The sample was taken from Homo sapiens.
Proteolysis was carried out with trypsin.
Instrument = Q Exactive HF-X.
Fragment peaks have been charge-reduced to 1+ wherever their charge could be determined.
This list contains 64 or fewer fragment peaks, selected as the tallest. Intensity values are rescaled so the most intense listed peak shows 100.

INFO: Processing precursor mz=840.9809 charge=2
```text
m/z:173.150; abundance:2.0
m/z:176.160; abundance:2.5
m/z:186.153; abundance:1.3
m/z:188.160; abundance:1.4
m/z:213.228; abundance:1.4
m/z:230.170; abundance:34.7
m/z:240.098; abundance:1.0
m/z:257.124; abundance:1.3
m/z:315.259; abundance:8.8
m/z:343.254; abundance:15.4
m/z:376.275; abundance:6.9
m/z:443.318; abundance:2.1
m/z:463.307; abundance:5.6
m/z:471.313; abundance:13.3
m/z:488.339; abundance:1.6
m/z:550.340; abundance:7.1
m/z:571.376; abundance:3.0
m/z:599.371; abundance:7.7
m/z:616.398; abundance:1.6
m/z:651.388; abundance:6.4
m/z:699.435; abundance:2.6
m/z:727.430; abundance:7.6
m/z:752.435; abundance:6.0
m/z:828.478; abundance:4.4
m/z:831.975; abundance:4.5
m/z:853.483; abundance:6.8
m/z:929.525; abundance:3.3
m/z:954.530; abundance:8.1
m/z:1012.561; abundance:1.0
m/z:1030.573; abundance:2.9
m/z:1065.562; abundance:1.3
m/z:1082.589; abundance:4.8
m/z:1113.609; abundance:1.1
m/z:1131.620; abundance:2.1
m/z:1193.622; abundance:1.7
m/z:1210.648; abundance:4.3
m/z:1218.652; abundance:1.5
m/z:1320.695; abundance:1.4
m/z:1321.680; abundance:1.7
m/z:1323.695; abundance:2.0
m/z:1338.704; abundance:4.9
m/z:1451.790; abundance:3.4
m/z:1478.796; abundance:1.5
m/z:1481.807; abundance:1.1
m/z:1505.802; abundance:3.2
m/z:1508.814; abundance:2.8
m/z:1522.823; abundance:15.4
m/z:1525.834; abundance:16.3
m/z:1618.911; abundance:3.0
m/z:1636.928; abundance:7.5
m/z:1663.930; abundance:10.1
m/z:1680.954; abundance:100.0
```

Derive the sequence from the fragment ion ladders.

Precursor record: m/z 840.9809 | charge 2+ | neutral mass 1679.947 Da.

y series | from C-terminus | start H2O + H+ (19.018):
y1 376.275: +357.257 = K(+229.16)
y2 463.307: +87.032 = S
y3 550.340: +87.033 = S
y4 651.388: +101.048 = T
y5 752.435: +101.047 = T
y6 853.483: +101.048 = T
y7 954.530: +101.047 = T
y8 1082.589: +128.059 = Q
y9 1210.648: +128.059 = Q
y10 1338.704: +128.056 = Q
Mass difference, last y ion to MH+: 342.25 = L/I with the terminal +229.16

b ions read from the N-terminal end; the starting point is a proton (1.007):
b1 343.254: +342.247 = L/I with the terminal +229.16
b2 471.313: +128.059 = Q
b3 599.371: +128.058 = Q
b4 727.430: +128.059 = Q
b5 828.478: +101.048 = T
b6 929.525: +101.047 = T
b7 1030.573: +101.048 = T
b8 1131.620: +101.047 = T
b9 1218.652: +87.032 = S
Final b -> MH+ less water: 444.29 = maybe K(+229.16) + S; order not shown

Spectrum assigned to [TMT6plex]-LQQQTTTTSSK[TMT6plex] (calc. 1679.946 Da). Caveat: nothing in these steps tells L from I.

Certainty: 99%
Peak assignments: 376.275 y1, 463.307 y2, 550.340 y3, 651.388 y4, 752.435 y5, 853.483 y6, 954.530 y7, 1082.589 y8, 1210.648 y9, 1338.704 y10, 343.254 b1, 471.313 b2, 599.371 b3, 727.430 b4, 828.478 b5, 929.525 b6, 1030.573 b7, 1131.620 b8, 1218.652 b9, 1065.562 y8-17, 1193.622 y9-17, 1320.695 y10-18, 1321.680 y10-17, 1012.561 b7-18, 1113.609 b8-18, 315.259 a1, 443.318 a2, 571.376 a3, 699.435 a4, 831.975 prec-18^2, 1680.954 prec, 257.124 internal-QQ, 230.170 whole tag